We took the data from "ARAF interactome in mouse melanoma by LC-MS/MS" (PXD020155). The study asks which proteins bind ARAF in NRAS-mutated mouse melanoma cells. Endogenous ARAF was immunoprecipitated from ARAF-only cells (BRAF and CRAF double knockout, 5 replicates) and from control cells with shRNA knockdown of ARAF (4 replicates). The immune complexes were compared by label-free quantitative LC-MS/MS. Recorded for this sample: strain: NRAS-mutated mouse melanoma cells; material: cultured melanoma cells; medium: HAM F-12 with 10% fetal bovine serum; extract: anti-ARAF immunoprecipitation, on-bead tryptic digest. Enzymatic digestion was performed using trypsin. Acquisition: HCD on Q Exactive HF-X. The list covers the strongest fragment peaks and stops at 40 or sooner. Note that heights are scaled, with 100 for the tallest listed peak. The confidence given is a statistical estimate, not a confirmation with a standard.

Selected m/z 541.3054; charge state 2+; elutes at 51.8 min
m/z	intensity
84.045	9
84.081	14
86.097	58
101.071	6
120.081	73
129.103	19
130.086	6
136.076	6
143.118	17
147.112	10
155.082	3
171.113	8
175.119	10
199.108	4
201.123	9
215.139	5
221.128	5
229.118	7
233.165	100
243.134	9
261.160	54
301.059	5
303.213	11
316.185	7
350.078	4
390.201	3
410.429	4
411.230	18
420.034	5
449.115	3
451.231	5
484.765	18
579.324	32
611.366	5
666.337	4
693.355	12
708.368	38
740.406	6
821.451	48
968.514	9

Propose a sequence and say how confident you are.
{"LFLEFERK": 0.99}

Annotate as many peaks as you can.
{"a2": 233.165, "immonium F": 120.081, "immonium L/I": 86.097, "b2": 261.160, "y6": 821.451, "y5": 708.368, "y4": 579.324, "y1-H2O": 129.103, "y6++": 411.230, "y7++": 484.765, "immonium K-NH3": 84.081, "y2": 303.213, "y1": 147.112, "y7": 968.514, "int LE": 243.134, "immonium E-H2O": 84.045, "y1-NH3": 130.086, "int LE-CO": 215.139, "int FLE": 390.201}

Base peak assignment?
m/z: 233.165 | Ion: a2 | Description: the first 2 residues (LF), charge 1+, minus CO